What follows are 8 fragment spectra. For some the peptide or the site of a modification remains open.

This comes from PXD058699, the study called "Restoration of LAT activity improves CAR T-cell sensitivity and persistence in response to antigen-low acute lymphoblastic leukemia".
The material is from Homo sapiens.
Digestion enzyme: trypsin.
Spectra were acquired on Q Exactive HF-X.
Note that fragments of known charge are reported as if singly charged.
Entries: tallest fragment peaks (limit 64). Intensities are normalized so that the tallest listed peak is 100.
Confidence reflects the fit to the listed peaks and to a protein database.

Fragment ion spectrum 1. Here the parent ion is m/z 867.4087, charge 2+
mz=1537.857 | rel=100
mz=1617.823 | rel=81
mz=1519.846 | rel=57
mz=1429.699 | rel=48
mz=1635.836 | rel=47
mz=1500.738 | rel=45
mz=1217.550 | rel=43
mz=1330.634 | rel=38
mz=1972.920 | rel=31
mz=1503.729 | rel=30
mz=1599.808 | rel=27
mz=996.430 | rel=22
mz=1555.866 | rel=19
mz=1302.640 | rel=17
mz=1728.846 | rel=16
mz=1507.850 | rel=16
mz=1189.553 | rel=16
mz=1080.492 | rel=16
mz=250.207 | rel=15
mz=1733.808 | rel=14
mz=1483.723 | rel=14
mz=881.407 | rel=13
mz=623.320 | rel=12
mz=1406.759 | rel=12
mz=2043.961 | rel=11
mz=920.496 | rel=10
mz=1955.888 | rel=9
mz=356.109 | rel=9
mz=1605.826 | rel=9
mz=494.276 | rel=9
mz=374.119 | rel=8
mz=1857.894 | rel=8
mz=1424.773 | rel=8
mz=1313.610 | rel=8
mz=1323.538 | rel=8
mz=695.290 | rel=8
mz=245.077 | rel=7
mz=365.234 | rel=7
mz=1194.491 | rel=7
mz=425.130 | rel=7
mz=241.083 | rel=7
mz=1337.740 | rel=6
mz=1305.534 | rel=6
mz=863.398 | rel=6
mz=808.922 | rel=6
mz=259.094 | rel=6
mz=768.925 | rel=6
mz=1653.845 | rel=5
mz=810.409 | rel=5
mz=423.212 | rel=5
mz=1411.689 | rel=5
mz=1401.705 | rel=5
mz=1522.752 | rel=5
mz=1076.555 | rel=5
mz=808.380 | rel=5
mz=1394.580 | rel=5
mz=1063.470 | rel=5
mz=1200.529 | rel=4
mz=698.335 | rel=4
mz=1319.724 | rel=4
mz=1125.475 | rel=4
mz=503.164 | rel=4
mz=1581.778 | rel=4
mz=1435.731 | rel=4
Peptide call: MR[Label:13C(6)]EPLSSIS[Phospho]SVR[Label:13C(6)]S[Phospho]I - speculative / MR[Label:13C(6)]EPLSSISS[Phospho]VR[Label:13C(6)]S[Phospho]I - speculative
Observed mass: 1732.803 Da
Fragment ions for the first candidate: [(423.212, "b3"), (920.496, "b8"), (996.430, "y8-H2O"), (1076.555, "b10-H3PO4"), (1337.740, "b12-H3PO4"), (1435.731, "b12"), (1733.808, "parent")]

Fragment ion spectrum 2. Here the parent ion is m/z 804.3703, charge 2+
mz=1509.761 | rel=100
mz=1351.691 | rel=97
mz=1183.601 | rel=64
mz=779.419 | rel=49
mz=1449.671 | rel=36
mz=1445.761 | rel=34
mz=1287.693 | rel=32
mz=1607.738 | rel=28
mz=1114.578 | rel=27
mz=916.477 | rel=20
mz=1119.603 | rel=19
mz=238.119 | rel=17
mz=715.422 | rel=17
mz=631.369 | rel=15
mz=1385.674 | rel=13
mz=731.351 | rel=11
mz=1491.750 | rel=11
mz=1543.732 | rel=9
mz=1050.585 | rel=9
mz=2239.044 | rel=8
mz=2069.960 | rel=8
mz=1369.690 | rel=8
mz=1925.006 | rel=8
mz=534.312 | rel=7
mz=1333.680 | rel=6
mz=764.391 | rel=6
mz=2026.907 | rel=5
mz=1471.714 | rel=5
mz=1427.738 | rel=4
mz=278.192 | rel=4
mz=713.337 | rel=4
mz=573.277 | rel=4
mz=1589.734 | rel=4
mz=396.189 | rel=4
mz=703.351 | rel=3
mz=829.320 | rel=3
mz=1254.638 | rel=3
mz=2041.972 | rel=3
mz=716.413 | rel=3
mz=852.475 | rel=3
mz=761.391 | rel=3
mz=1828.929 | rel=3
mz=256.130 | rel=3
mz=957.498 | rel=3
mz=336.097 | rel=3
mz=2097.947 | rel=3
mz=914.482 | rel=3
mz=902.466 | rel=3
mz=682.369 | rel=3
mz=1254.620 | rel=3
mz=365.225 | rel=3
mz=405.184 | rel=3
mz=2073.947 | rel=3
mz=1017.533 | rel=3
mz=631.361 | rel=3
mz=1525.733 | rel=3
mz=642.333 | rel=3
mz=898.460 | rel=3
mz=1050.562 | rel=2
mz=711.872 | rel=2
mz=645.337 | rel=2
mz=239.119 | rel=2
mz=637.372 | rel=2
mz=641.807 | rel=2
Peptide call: SAPAS[Phospho]PTHPGLM[Oxidation]SPR[Label:13C(6)] - firm
Molecular formula: C58[13C]6H105N20O24PS
Intensity explained: 55%
Observed mass: 1606.726 Da
Fragment ions: [(238.119, "b3-H2O"), (256.130, "b3"), (278.192, "y2"), (336.097, "internal-PAS[Phospho]"), (365.225, "y3"), (396.189, "b5-H3PO4"), (405.184, "internal-GLM[Oxidation]S"), (573.277, "b12-H3PO4^2"), (682.369, "y6"), (711.872, "y14-H3PO4^2"), (715.422, "y7-CH4SO"), (731.351, "b8-H3PO4"), (779.419, "y7"), (829.320, "b8"), (852.475, "y8-CH4SO"), (898.460, "y8-H2O"), (916.477, "y8"), (1017.533, "y9"), (1050.585, "y10-CH4SO"), (1114.578, "y10"), (1183.601, "y11-H3PO4"), (1254.638, "y12-H3PO4"), (1351.691, "y13-H3PO4"), (1385.674, "y13-CH4SO"), (1449.671, "y13"), (1607.738, "parent")]

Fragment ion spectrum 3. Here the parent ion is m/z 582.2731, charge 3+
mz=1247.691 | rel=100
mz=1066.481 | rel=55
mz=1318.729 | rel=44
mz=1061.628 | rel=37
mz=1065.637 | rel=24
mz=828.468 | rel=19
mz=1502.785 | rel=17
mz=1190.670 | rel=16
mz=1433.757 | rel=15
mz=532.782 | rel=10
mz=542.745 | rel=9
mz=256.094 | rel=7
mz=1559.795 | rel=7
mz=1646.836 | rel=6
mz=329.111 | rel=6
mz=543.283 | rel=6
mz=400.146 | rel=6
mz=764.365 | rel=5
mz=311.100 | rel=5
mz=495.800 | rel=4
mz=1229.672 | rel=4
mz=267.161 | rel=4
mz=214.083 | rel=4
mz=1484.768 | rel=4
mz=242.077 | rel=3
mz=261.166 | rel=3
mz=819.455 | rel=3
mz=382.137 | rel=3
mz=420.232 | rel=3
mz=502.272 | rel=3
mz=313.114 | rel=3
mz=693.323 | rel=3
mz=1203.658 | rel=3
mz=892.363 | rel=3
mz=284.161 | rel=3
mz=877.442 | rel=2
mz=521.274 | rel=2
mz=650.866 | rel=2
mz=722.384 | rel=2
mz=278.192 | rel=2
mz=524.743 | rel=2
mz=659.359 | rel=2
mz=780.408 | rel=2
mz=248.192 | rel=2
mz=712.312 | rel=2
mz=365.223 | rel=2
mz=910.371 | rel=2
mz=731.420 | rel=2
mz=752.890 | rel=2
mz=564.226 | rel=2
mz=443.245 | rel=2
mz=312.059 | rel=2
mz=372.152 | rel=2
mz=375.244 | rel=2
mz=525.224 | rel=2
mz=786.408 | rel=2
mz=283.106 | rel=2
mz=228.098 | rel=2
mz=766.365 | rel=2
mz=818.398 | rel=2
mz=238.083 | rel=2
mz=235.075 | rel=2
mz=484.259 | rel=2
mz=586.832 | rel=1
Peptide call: SGS[Phospho]DAGEAR[Label:13C(6)]PPTPASPR[Label:13C(6)] - fair / S[Phospho]GSDAGEAR[Label:13C(6)]PPTPASPR[Label:13C(6)] - speculative
Observed mass: 1743.797 Da
Fragment ions for the first candidate: [(214.083, "b3-H3PO4"), (261.166, "y2-NH3"), (267.161, "y5^2"), (278.192, "y2"), (312.059, "b3"), (329.111, "b4-H3PO4"), (365.223, "y3"), (400.146, "b5-H3PO4"), (420.232, "internal-GEAR[Label:13C(6)]"), (495.800, "y9^2"), (586.832, "y11-H2O^2"), (650.866, "y13-H2O^2"), (731.420, "y7"), (780.408, "y16-H3PO4^2"), (828.468, "y8"), (1061.628, "y10"), (1190.670, "y11"), (1229.672, "y12-H2O"), (1247.691, "y12"), (1318.729, "y13"), (1433.757, "y14"), (1502.785, "y15-H3PO4"), (1559.795, "y16-H3PO4")]

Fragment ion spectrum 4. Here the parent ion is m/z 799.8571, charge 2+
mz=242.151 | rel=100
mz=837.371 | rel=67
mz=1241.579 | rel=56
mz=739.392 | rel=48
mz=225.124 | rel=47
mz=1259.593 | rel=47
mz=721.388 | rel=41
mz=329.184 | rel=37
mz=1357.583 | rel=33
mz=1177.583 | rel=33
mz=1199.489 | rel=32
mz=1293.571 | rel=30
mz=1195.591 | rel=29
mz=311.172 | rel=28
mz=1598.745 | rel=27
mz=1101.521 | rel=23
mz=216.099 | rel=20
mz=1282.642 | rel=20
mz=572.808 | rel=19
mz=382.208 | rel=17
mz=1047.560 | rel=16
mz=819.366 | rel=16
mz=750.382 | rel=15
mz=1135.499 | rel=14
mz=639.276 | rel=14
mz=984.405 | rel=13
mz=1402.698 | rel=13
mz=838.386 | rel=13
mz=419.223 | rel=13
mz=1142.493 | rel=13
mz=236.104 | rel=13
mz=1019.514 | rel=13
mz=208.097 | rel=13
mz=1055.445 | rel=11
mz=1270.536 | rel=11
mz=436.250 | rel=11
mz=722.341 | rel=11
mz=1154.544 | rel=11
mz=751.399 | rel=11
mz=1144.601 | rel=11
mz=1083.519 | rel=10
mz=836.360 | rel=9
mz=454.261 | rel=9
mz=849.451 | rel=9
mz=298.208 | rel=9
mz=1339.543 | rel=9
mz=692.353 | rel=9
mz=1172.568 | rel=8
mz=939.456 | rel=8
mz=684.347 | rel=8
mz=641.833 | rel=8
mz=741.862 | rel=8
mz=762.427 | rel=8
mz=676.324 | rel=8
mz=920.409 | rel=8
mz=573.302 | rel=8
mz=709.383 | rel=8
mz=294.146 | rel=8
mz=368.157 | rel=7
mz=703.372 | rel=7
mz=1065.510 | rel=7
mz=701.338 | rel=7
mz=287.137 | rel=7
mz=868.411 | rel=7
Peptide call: LQSAGSAM[Oxidation]PTSSS[Phospho]FK[Label:2H(4)] - fair / LQSAGSAM[Oxidation]PTSS[Phospho]SFK[Label:2H(4)] - speculative / LQSAGSAM[Oxidation]PTS[Phospho]SSFK[Label:2H(4)] - speculative
Observed mass: 1597.700 Da
Fragment ions for the first candidate: [(216.099, "internal-QS"), (225.124, "b2-NH3"), (242.151, "b2"), (287.137, "internal-QSA"), (298.208, "y2"), (311.172, "b3-H2O"), (329.184, "b3"), (382.208, "b4-H2O"), (454.261, "y4-H3PO4"), (639.276, "y5"), (739.392, "y7-H3PO4"), (819.366, "y7-H2O"), (837.371, "y7"), (920.409, "y8-CH4SO"), (984.405, "y8"), (1055.445, "y9"), (1101.521, "y11-H3PO4"), (1135.499, "y11-CH4SO"), (1172.568, "y12-H3PO4"), (1199.489, "y11"), (1259.593, "y13-H3PO4"), (1270.536, "y12"), (1293.571, "y13-CH4SO"), (1339.543, "y13-H2O"), (1357.583, "y13")]

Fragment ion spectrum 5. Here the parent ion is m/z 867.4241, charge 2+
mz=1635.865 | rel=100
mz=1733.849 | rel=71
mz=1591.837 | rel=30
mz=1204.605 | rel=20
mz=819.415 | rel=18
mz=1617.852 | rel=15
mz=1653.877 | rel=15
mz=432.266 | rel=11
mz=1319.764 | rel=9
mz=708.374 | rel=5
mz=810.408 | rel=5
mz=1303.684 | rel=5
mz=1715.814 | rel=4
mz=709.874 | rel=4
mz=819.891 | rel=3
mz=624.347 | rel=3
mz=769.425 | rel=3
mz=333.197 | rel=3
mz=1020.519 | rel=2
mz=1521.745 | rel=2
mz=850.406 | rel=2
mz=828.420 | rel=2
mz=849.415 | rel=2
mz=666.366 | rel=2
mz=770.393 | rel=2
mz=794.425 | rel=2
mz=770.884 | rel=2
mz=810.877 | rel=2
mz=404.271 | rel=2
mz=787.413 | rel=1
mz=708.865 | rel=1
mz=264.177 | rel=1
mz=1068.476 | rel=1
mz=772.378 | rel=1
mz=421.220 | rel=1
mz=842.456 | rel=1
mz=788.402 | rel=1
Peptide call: R[Label:13C(6)]TS[Phospho]VPSPEQPQPYR[Label:13C(6)] - good
Molecular formula: C59[13C]12H113N22O26P
Intensity explained: 33%
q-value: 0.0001
Observed mass: 1732.834 Da
Fragment ions: [(264.177, "b2"), (333.197, "b3-H3PO4"), (432.266, "b4-H3PO4"), (666.366, "y5"), (794.425, "y6"), (1020.519, "y8"), (1068.476, "b9"), (1204.605, "y10"), (1303.684, "y11"), (1733.849, "parent")]

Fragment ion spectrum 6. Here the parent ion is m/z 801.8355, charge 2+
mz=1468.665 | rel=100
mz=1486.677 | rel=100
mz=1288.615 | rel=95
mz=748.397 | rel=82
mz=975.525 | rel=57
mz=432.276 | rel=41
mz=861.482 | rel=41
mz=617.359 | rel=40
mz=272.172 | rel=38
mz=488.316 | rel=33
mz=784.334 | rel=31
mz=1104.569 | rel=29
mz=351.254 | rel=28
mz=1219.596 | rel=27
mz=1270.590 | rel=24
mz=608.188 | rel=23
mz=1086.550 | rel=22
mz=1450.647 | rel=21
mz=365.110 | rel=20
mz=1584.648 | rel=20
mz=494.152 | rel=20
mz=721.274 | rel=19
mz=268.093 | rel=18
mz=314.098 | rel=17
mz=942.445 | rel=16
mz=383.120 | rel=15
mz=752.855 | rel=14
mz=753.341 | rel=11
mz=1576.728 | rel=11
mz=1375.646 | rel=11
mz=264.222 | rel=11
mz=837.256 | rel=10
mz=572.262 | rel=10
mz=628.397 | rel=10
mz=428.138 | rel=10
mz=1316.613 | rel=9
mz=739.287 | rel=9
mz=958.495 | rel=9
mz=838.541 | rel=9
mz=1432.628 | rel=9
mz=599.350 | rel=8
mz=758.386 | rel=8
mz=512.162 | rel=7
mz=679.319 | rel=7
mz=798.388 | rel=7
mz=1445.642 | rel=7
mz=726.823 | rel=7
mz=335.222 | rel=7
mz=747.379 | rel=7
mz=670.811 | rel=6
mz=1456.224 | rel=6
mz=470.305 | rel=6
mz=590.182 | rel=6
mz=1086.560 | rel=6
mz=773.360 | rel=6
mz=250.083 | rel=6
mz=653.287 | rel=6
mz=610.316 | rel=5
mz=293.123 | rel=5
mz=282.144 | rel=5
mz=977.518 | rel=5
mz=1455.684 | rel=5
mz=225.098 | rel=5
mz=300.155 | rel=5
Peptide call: ES[Phospho]SDENLMEHSLK[Label:2H(4)] - tentative / ESS[Phospho]DENLMEHSLK[Label:2H(4)] - tentative
Observed mass: 1601.656 Da
Fragment ions for the first candidate: [(264.222, "y2"), (351.254, "y3"), (470.305, "y4-H2O"), (488.316, "y4"), (599.350, "y5-H2O"), (617.359, "y5"), (748.397, "y6"), (752.855, "parent-H3PO4^2"), (861.482, "y7"), (958.495, "y8-NH3"), (975.525, "y8"), (1086.560, "y9-H2O"), (1104.569, "y9"), (1219.596, "y10"), (1288.615, "y11-H2O"), (1375.646, "y12-H3PO4")]

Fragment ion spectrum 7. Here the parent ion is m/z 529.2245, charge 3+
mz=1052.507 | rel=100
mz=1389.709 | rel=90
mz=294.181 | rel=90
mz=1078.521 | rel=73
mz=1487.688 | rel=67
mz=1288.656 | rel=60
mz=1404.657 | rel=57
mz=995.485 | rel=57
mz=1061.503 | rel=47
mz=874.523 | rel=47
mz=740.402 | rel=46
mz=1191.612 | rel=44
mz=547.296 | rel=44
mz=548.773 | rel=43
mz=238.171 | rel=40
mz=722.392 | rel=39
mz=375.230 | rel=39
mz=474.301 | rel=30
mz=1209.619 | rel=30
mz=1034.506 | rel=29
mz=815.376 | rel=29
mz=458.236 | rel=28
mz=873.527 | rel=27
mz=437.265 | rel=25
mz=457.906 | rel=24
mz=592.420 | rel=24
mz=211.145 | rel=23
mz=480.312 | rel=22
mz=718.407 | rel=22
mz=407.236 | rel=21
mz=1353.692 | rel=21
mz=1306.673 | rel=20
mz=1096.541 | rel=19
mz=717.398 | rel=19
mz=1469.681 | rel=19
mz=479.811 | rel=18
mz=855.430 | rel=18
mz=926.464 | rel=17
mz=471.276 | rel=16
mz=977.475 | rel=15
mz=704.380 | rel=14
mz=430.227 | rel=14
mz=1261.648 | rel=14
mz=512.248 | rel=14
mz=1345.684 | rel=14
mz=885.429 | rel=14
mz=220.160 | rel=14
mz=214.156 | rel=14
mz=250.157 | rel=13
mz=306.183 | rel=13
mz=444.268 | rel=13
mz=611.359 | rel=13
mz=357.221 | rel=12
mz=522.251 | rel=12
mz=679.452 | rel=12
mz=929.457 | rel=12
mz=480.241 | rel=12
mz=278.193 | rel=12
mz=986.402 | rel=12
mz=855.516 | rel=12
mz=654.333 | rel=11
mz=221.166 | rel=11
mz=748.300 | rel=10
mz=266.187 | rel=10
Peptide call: T[Phospho]PLTS[Phospho]ADEHVHSK[Label:2H(4)] - fair / T[Phospho]PLT[Phospho]SADEHVHSK[Label:2H(4)] - speculative
Observed mass: 1584.652 Da
Fragment ions for the first candidate: [(220.160, "y2-H2O"), (238.171, "y2"), (294.181, "b3-H3PO4"), (306.183, "y5^2"), (357.221, "y3-H2O"), (375.230, "y3"), (474.301, "y4"), (548.773, "y10-H3PO4^2"), (611.359, "y5"), (722.392, "y6-H2O"), (740.402, "y6"), (748.300, "b7-H3PO4"), (855.430, "y7"), (926.464, "y8"), (995.485, "y9-H3PO4"), (1096.541, "y10-H3PO4"), (1209.619, "y11-H3PO4"), (1306.673, "y12-H3PO4"), (1404.657, "y12")]

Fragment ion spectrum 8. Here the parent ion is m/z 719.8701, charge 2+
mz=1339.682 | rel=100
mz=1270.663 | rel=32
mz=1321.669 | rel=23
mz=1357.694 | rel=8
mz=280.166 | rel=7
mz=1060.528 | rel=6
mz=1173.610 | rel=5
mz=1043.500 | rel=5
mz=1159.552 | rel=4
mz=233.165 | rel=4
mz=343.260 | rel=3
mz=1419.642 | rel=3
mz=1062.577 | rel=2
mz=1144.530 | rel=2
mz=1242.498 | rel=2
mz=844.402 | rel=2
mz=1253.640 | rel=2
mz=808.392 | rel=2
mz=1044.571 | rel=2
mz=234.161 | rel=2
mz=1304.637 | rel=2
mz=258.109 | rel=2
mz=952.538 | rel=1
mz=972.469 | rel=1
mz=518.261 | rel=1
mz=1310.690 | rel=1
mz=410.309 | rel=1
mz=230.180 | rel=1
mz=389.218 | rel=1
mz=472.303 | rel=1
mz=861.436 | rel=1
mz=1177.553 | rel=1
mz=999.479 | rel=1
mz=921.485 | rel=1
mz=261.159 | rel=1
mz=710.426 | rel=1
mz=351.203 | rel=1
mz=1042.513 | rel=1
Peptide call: FIQELSGSS[Phospho]PK[Label:2H(4)]R[Label:13C(6)] - tentative / FIQELSGS[Phospho]SPK[Label:2H(4)]R[Label:13C(6)] - speculative / FIQELS[Phospho]GSSPK[Label:2H(4)]R[Label:13C(6)] - speculative
Observed mass: 1437.726 Da
Fragment ions for the first candidate: [(233.165, "a2"), (261.159, "b2"), (389.218, "b3"), (410.309, "y3"), (518.261, "b4"), (710.426, "y7-H3PO4"), (808.392, "y7"), (921.485, "y8"), (952.538, "y9-H3PO4")]